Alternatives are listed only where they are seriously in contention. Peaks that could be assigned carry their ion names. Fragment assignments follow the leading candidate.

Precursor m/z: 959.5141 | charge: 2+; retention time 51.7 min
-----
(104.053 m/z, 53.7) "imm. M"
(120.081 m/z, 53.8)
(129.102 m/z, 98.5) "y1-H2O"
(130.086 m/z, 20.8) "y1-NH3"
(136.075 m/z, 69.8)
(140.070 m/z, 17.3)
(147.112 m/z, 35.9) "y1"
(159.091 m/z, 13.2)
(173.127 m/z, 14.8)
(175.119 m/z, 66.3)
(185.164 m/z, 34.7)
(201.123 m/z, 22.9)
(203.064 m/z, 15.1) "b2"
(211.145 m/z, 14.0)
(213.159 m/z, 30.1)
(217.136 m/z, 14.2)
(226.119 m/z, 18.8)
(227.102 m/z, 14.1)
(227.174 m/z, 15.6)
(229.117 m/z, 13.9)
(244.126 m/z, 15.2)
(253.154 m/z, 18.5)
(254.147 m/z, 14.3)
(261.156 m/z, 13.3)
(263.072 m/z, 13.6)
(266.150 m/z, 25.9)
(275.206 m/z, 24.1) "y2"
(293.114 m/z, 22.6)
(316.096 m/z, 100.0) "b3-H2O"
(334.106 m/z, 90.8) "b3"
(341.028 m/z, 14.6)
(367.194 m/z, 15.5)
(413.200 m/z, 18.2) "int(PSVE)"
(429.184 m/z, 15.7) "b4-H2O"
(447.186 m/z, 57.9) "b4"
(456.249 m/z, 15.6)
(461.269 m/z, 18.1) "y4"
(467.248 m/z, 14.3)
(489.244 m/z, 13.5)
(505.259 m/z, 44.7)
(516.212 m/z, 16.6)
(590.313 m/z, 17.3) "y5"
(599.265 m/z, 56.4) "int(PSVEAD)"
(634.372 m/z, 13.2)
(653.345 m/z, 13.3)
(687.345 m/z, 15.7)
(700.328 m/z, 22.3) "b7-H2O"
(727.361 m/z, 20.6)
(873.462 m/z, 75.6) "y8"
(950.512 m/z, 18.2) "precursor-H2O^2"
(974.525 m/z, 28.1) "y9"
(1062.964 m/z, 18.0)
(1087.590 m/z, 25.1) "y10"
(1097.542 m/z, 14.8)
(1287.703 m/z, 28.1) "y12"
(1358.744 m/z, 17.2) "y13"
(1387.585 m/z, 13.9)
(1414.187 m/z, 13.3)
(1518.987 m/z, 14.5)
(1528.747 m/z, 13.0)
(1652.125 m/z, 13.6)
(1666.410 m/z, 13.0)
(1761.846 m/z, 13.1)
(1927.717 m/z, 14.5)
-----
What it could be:
  DSMLLASILTPSVEADKK (confidence 0.99)
PTMs: none | Molecular formula: C83H144N20O29S | Calculated mass: 1917.0129 Da | Share of listed intensity explained: 49% | Backbone bonds with an ion: 12 of 17 | Residues whose order the peaks leave open: D1-S2, S7-I8, P11-V13, A15-D16

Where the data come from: The technique used to fragment the peptides was HCD. Source: synthetic peptides.